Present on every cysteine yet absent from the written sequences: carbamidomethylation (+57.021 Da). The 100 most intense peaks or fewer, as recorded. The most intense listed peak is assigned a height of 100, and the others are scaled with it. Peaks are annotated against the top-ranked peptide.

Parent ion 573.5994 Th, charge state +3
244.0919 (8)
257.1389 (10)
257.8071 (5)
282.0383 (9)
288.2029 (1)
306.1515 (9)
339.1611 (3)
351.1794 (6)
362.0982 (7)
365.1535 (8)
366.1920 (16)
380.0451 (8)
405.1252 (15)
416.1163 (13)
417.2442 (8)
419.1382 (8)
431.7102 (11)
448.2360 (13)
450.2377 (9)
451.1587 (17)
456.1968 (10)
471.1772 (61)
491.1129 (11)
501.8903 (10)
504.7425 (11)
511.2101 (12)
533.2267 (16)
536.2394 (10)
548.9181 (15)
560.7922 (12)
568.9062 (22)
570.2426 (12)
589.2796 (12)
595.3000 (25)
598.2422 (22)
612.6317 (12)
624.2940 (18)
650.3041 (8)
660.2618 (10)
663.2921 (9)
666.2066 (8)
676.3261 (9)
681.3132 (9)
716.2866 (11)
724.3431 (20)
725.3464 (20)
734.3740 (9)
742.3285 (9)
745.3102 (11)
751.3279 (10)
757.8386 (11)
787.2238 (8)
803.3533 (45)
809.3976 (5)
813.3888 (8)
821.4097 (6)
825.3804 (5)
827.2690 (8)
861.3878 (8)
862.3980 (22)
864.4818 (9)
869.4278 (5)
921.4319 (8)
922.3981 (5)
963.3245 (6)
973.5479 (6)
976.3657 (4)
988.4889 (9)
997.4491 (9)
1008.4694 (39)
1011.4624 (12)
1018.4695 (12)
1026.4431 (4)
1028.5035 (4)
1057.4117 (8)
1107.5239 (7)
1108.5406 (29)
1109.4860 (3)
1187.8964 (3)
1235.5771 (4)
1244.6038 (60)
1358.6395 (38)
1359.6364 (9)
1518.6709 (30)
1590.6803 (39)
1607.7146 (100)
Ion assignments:
m/z 288.2029: y2
m/z 351.1794: internal NHV
m/z 448.2360: y3
m/z 504.7425: y7^2
m/z 511.2101: internal CNHV
m/z 595.3000: y4
m/z 724.3431: y5
m/z 751.3279: y11-NH3^2
m/z 803.3533: y12^2
m/z 1008.4694: y7
m/z 1244.6038: y9
m/z 1358.6395: y10
m/z 1359.6364: y10 iso1
m/z 1518.6709: y11
Best candidate: LSCNHVFHEFCIR [very high, 99%]
Modifications: only the fixed ones
Elemental formula: C75H111N23O20S2
Explained intensity: 26%
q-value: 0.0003
Organism: Mus musculus
Measured neutral mass: 1717.776 Da
Order not shown by the fragments: H5-V6, F7-H8, I12-R13

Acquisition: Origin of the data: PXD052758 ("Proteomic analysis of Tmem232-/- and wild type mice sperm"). Sample from Mus musculus. Recorded for this sample: material: sperm from caudal epididymis; time: 8 weeks old; multiplexed genotypes: Tmem232 knockout and wild type. The protease here was trypsin. Spectra from timsTOF Pro. Fragments with a clear isotope pattern were recalculated as singly charged ions.